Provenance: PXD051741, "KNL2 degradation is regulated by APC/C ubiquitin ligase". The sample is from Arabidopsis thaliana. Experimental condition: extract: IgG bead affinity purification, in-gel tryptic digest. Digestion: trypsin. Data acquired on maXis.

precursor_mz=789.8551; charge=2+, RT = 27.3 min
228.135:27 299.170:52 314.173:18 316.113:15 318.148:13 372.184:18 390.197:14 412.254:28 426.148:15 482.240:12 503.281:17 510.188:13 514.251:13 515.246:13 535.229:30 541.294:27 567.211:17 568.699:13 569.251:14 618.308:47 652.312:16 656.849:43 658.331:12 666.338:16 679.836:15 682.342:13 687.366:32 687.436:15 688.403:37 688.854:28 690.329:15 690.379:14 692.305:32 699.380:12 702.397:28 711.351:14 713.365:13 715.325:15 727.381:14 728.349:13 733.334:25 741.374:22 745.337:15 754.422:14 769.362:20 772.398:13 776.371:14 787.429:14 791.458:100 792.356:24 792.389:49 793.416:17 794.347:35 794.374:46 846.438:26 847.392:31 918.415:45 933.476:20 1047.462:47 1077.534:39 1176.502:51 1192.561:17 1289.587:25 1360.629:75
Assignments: [(702.397, "y6"), (846.438, "y8 +GS"), (933.476, "y9 +S"), (1077.534, "y11 +GS"), (1192.561, "y12 +D"), (316.113, "b3 +DAE"), (772.398, "y7-NH3")]
Rank 1: DAEADGSSGSPM[Oxidation]ALVR
Estimated probability: 90%
Other candidates: none in contention
PTMs: oxidation on M12 | Theoretical neutral mass: 1577.6992 Da | Explained intensity: 10% | Observed mass: 1577.696 Da | Order not fixed by the main ion series: D1-E3, G6-S7, G9-S10, P11-R16